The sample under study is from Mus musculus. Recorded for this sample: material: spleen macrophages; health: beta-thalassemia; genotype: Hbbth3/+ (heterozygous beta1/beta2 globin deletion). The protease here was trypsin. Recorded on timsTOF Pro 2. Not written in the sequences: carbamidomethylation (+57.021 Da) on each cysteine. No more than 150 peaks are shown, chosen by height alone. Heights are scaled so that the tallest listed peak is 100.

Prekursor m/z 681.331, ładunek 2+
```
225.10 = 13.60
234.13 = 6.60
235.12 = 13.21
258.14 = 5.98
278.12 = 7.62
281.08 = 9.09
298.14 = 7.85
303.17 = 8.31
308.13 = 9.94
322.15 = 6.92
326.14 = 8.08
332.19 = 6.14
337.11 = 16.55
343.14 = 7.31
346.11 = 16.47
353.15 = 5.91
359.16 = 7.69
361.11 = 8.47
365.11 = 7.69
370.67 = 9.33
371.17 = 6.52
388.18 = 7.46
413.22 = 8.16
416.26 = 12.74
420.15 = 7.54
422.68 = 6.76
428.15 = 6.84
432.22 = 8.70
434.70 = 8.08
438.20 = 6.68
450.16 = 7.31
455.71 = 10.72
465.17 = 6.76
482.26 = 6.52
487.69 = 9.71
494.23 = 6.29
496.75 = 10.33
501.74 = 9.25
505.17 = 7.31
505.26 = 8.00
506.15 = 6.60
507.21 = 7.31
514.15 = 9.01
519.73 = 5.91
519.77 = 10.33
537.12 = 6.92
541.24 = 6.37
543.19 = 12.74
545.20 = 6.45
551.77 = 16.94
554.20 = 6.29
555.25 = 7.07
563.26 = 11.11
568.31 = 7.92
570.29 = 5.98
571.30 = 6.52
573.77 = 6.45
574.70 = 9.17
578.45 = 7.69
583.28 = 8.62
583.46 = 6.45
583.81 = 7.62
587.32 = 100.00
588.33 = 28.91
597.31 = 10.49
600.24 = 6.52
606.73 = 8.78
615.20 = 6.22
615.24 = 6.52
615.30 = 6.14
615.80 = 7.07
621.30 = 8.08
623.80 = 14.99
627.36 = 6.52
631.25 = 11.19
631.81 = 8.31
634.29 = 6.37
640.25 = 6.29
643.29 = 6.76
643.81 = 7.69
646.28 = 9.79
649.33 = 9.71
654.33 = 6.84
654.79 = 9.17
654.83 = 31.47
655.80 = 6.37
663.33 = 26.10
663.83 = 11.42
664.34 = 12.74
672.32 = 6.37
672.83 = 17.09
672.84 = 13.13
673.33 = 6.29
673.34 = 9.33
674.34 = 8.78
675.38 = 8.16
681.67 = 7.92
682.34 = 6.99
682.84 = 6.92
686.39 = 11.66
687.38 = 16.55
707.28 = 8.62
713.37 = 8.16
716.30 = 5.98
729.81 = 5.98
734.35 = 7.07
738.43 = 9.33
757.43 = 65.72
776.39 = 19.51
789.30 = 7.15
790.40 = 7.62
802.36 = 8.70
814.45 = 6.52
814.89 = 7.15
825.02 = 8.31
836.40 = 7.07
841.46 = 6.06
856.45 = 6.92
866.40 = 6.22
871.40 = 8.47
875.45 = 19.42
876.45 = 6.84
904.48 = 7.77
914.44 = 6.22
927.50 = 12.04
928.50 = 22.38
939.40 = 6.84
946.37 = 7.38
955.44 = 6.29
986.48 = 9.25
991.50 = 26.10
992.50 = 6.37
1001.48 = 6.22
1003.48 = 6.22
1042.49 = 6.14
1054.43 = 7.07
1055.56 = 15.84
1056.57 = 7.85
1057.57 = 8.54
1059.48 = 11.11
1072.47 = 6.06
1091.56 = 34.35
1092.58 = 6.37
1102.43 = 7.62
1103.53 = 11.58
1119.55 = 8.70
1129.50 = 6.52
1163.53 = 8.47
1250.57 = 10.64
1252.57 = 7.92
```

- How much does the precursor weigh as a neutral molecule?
  The m/z less the proton mass (1.00728), all multiplied by 2, is 1360.647 Da.

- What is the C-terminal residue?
  R, that is, arginine.

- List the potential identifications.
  {"NQQSM(ox)AVGNLGAR": "99%"}

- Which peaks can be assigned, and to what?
  225.10 is b2-H2O, 353.15 is b3-H2O, 371.17 is b3, 416.26 is y4, 541.24 is b5-CH4SO, 551.77 is y11-NH3++, 570.29 is y6-NH3, 587.32 is y6, 588.33 is y6 isotope, 615.30 is y12-H2O++, 615.80 is y12-NH3++, 649.33 is precursor-CH4SO++, 672.32 is precursor-H2O++, 672.83 is precursor-NH3++, 673.33 is precursor-NH3++ isotope, 686.39 is y7, 757.43 is y8, 904.48 is y9, 927.50 is y10-CH4SO, 991.50 is y10, 992.50 is y10 isotope, 1059.48 is b10, 1119.55 is y11

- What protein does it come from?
  Tyrosine-protein phosphatase non-receptor type 9 (Ptpn9, O35239), residues 489 to 501.

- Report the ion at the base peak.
  The annotation at m/z 587.32 is y6, which stands for the last 6 residues (GNLGAR), charge 1+.